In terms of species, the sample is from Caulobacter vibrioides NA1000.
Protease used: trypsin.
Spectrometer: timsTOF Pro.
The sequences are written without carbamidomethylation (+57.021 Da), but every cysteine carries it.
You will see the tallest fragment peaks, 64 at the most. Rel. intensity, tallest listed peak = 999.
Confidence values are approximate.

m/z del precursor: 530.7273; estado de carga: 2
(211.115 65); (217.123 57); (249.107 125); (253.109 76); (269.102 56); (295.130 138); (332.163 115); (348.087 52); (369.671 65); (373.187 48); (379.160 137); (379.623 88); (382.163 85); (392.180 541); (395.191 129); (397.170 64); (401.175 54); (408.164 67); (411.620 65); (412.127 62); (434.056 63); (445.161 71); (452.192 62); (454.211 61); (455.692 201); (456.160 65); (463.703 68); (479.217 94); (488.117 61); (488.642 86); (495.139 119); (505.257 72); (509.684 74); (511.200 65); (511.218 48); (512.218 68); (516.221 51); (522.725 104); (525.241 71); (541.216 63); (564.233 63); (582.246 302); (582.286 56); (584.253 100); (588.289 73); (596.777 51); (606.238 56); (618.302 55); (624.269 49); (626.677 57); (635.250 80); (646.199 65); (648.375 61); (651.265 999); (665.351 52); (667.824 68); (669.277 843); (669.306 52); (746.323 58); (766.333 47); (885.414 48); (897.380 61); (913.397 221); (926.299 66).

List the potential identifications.
HMQGGASPFE
Est. probability: 99%
Close rivals: none

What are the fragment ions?
269.10 -> b2; 295.13 -> y2; 332.16 -> internal SPF; 379.16 -> b3-18; 392.18 -> y3; 397.17 -> b3; 479.22 -> y4; 511.20 -> b5; 564.23 -> b6-18; 582.25 -> b6; 651.27 -> b7-18; 669.28 -> b7; 766.33 -> b8; 913.40 -> b9

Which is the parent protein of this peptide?
Signal peptide peptidase A (sppA, A0A0H3C8B4), residues 529 to 538.

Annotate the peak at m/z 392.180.
That peak, m/z 392.180, is y3: the last 3 residues (PFE), charge 1+.

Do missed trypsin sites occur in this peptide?
None were missed.

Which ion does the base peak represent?
m/z 651.265 is b7-18: the first 7 residues (HMQGGAS), charge 1+ after loss of water.